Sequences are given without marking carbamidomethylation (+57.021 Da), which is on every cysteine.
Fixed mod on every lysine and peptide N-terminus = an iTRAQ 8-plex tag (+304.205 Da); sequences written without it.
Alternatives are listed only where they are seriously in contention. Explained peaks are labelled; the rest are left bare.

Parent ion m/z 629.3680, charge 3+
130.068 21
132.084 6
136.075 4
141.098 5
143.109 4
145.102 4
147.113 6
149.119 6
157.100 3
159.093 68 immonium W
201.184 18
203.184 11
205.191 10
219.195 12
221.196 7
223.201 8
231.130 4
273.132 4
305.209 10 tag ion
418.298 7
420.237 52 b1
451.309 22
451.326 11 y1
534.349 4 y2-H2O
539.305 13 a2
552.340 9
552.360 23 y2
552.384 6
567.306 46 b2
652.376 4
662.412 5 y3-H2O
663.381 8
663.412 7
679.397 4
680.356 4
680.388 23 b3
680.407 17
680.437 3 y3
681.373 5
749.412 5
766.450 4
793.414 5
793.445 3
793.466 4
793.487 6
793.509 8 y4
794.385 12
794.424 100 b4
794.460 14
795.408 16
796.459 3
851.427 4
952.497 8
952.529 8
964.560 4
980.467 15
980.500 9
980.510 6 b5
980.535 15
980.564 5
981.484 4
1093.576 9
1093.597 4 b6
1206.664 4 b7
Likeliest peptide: DFINWLLQTK
Confidence: very strong, 99%
Mods: only the fixed ones
Chemical formula: C75[13C]14H140N20[15N]2O22
Calculated mass: 1885.0923 Da
Explained intensity: 50%
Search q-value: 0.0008
Measured neutral mass: 1885.082 Da
Order taken from the database: none

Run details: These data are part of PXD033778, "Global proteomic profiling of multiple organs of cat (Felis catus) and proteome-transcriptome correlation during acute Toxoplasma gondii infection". Species: Felis catus. Tissue lysed in urea/thiourea, trypsin digestion, 8-plex iTRAQ labelling, SCX into 20 fractions, nanoLC on C18, TripleTOF 5600 data-dependent acquisition. Experimental condition: time: 7 days post-infection. The protease here was trypsin. Which instrument? TripleTOF 5600.